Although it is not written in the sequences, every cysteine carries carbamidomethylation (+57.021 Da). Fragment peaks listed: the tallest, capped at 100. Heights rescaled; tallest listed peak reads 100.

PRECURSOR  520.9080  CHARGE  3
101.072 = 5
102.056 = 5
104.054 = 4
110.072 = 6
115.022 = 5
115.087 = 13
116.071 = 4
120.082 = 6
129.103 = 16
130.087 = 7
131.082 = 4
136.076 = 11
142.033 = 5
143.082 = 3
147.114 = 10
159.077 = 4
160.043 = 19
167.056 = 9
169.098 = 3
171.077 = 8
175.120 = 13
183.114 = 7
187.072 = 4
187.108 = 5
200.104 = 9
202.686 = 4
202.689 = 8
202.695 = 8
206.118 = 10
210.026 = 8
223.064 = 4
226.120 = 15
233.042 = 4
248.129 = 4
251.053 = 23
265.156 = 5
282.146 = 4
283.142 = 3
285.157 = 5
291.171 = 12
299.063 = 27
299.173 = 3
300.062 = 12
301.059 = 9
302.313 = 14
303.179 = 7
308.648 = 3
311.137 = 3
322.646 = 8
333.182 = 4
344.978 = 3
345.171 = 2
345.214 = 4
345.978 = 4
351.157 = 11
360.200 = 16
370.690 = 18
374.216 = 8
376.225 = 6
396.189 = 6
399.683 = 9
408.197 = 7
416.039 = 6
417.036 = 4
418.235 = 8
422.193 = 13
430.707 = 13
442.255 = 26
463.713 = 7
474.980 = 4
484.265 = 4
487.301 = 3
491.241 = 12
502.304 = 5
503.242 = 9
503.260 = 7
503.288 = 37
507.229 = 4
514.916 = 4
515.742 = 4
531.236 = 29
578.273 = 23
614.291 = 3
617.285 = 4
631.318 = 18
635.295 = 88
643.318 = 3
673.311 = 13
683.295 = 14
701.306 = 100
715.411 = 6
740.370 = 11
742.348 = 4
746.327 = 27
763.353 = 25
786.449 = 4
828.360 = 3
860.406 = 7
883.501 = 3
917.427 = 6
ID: GMRGEP[Oxidation]GPQGSMGQR
Match confidence: confident
Matched intensity: 50% | Backbone bonds with an ion: 11 of 14 | Protein: EMID1 protein (EMID1, A6QPG8) | Location: 361-375 | Organism: Bos taurus | Measured neutral mass: 1559.702 Da | Residues the ladder does not order: G1-R3, G4-E5
Annotated peaks: immonium Q (101.072), immonium E (102.056), immonium M (104.054), int P[Oxidation]G-CO (143.082), int GE-CO (159.077), int P[Oxidation]G (171.077), y1 (175.120), int GE (187.072), int PQ (226.120), int GPQ (283.142), y2 (303.179), b6^2+ (322.646), b3 (345.171), b7^2+ (351.157), y3 (360.200), int P[Oxidation]GPQ (396.189), b8^2+ (399.683), y8-NH3^2+ (422.193), y8^2+ (430.707), b9^2+ (463.713), y4 (491.241), a5 (503.242), y10-NH3^2+ (507.229), y10^2+ (515.742), b5 (531.236), y5 (578.273), y6-H2O (617.285), y6 (635.295), a7 (673.311), b7-H2O (683.295), b7 (701.306), y7-NH3 (746.327), y7 (763.353), y8 (860.406), y9 (917.427)

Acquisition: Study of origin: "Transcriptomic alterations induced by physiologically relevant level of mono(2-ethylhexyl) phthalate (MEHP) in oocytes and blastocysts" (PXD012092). The biological material was derived from Bos taurus. Pooled oocytes lysed in 8 M urea, reduced, alkylated, trypsin digested, desalted on Oasis HLB; nanoAcquity UPLC with a T3 HSS C18 column and a 155 min gradient; Q Exactive HF, DDA Top20. Enzyme used for proteolysis: trypsin.